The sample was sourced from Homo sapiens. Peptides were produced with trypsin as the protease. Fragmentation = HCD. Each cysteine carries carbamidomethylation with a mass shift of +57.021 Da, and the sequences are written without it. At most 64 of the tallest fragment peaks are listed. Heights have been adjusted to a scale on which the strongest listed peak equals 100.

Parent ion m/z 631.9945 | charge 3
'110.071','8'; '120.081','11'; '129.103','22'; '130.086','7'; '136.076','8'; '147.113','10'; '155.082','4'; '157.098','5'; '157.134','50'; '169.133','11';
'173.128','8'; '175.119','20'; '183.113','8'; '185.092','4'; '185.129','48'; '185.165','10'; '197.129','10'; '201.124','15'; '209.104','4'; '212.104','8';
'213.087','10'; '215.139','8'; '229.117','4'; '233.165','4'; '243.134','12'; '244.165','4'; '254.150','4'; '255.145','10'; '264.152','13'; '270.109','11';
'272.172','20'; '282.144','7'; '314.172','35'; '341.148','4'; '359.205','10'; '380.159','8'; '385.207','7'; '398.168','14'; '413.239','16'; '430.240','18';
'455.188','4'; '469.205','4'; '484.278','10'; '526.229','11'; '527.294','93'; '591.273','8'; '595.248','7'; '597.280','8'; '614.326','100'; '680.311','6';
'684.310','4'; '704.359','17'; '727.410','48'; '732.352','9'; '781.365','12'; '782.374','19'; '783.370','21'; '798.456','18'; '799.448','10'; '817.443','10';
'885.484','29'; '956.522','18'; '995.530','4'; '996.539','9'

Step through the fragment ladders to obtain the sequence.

The precursor sits at m/z 631.9945 with charge 3+, so the neutral mass is 1892.962 Da.

y ions: C-terminus first, starting mass water plus a proton (19.018):
y1 175.119: +156.101 = R
y2 272.172: +97.053 = P
y3 359.205: +87.033 = S
y4 430.240: +71.035 = A
y5 527.294: +97.054 = P
y6 614.326: +87.032 = S
y7 727.410: +113.084 = L/I
y8 798.456: +71.046 = A
y9 885.484: +87.028 = S
y10 956.522: +71.038 = A
From the final y ion to the whole peptide (MH+): 937.45 = residues not identified by this step

b series (read from the N-terminus; start 1.007, a proton):
b2 185.129: +184.122 = a gap consistent with A + L/I
b3 314.172: +129.043 = E
b4 413.239: +99.067 = V
b5 484.278: +71.039 = A

Joining the ladders at b 484.278 and y 956.522: 454.18 = residues not identified by this step

Combined: [184.122]EVA[454.18]ASALSPASPR. These steps give only the mass of each gap. L is written for L/I.

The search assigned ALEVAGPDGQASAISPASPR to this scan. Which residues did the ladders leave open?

- AL: calculated 184.121, observed 184.122
- GPDGQ: calculated 454.181, observed 454.18
Its calculated mass is 1892.959 Da, and the precursor gives 1892.962.

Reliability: 0.99
Matched peaks: 155.082 [internal GP]; 157.098 [internal SP-CO]; 157.134 [a2]; 173.128 [internal IS-CO]; 175.119 [y1]; 183.113 [internal IS-H2O]; 185.092 [internal SP]; 185.129 [b2]; 201.124 [internal IS]; 213.087 [internal PD]; 215.139 [internal LE-CO]; 229.117 [internal EV]; 243.134 [internal LE]; 255.145 [y2-NH3]; 264.152 [y5²⁺]; 270.109 [internal GPD]; 272.172 [y2]; 314.172 [b3]; 341.148 [internal AGPD]; 359.205 [y3]; 398.168 [internal PDGQ]; 413.239 [b4]; 430.240 [y4]; 469.205 [internal PDGQA]; 484.278 [b5]; 527.294 [y5]; 614.326 [y6]; 727.410 [y7]; 798.456 [y8]; 885.484 [y9]; 956.522 [y10]